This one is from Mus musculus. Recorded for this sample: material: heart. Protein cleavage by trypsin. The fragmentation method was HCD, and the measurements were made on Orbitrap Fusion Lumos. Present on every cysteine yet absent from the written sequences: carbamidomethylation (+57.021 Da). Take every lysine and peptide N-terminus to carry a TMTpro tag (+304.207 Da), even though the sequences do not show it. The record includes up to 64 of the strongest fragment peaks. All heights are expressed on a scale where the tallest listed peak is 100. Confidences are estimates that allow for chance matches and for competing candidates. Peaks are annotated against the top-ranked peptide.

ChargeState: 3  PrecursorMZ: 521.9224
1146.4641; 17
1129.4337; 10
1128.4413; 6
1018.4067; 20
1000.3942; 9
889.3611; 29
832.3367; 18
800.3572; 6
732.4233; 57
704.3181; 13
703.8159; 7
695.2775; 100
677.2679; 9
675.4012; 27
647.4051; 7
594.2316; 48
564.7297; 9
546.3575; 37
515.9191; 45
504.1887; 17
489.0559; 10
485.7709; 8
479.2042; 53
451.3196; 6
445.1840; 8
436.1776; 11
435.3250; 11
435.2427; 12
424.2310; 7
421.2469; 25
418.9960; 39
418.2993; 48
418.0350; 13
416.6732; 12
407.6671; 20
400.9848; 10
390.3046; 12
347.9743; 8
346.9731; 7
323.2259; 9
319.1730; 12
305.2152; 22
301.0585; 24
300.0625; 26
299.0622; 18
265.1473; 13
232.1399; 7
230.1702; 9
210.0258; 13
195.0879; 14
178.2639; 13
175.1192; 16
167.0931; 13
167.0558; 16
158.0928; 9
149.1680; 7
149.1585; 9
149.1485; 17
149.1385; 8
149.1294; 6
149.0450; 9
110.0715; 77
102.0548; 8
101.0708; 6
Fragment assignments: 175.1192 -> y1; 232.1399 -> y2; 319.1730 -> y3; 479.2042 -> y4; 594.2316 -> y5; 695.2775 -> y6; 832.3367 -> y7; 416.6732 -> y7^2; 889.3611 -> y8; 445.1840 -> y8^2; 1018.4067 -> y9; 1146.4641 -> y10; 418.2993 -> b1; 546.3575 -> b2; 675.4012 -> b3; 732.4233 -> b4; 435.2427 -> b5^2; 485.7709 -> b6^2; 158.0928 -> y1-NH3; 677.2679 -> y6-H2O; 407.6671 -> y7-H2O^2; 436.1776 -> y8-H2O^2; 1000.3942 -> y9-H2O; 1128.4413 -> y10-H2O; 1129.4337 -> y10-NH3; 564.7297 -> y10-H2O^2; 390.3046 -> a1; 647.4051 -> a3; 515.9191 -> prec-H2O^3; 167.0931 -> internal GH-CO; 195.0879 -> internal GH; 101.0708 -> imm(Q); 102.0548 -> imm(E); 110.0715 -> imm(H); 305.2152 -> whole tag
Top hit: LQEGHTDCSGR, 99%
Calculated monoisotopic mass: 1562.7432 Da | Precursor mass error: +1.4 ppm | Explained intensity: 68% | Bonds covered: 10 of 10 | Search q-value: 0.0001 | From protein: Scavenger receptor cysteine-rich type 1 protein M130 (Cd163, Q2VLH6) | Species: Mus musculus | Order not shown by the fragments: none